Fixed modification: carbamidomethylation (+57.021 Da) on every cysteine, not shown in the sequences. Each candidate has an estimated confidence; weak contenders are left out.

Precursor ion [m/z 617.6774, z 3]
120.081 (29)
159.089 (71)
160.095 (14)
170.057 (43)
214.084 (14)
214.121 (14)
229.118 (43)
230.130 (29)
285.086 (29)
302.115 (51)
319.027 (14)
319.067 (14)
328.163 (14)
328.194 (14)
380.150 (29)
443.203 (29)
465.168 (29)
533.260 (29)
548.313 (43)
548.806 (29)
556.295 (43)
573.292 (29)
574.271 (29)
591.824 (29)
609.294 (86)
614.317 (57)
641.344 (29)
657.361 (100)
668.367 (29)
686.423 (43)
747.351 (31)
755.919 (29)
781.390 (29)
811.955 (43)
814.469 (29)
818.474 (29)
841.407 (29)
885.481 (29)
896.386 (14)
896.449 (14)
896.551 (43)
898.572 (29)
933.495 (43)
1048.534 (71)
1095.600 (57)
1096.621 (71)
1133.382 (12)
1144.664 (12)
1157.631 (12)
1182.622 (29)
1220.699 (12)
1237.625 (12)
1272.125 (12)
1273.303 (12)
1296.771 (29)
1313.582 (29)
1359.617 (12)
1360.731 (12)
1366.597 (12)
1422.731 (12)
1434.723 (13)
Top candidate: IDIDVLSPLASLGATTHK (fairly confident, 90%)
Modified residues: none; Molecular formula: C82H139N21O27; Calculated mass: 1850.0149 Da; Precursor mass error: -2.5 ppm; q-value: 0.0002
Peak labels: [(229.118, "b2"), (548.313, "y11^2"), (556.295, "b5"), (591.824, "y12^2"), (614.317, "y6"), (811.955, "y16^2"), (885.481, "y9"), (1095.600, "y11")]

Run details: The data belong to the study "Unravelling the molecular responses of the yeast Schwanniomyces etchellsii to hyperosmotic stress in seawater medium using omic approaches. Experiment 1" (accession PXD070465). Conditions of this sample: organism: Schwanniomyces etchellsii; strain: CECT 11406; material: yeast cells. Digestion protease: trypsin. Measurements were performed with TripleTOF 6600+ as the instrument.